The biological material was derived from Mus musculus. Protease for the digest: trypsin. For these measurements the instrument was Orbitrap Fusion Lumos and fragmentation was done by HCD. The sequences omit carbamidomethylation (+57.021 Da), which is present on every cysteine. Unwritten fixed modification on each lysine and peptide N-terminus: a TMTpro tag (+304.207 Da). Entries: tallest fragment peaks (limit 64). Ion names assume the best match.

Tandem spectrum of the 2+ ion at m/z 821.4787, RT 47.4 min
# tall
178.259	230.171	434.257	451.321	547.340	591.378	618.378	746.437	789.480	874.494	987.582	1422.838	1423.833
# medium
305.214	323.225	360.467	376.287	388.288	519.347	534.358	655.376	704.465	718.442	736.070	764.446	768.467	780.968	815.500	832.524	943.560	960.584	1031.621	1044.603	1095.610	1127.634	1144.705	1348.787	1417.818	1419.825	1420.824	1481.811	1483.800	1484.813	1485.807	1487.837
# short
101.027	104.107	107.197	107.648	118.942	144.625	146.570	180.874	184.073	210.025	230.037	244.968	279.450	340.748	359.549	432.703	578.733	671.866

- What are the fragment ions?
  whole tag = 305.214, b1 = 434.257, y1 = 451.321, a2 = 519.347, y2-CH4SO = 534.358, b2 = 547.340, y3-CH4SO = 591.378, b3 = 618.378, y3 = 655.376, y4-CH4SO = 704.465, a4 = 718.442, b4 = 746.437, y4 = 768.467, parent-CH4SO++ = 789.480, y5-CH4SO = 832.524, b5 = 874.494, y6-CH4SO = 960.584, b6 = 987.582, y7-CH4SO = 1031.621, b7 = 1044.603, y7 = 1095.610, b8-CH4SO = 1127.634, y8-CH4SO = 1144.705

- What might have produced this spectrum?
  1. EIAQQLGM(+15.99)K	99%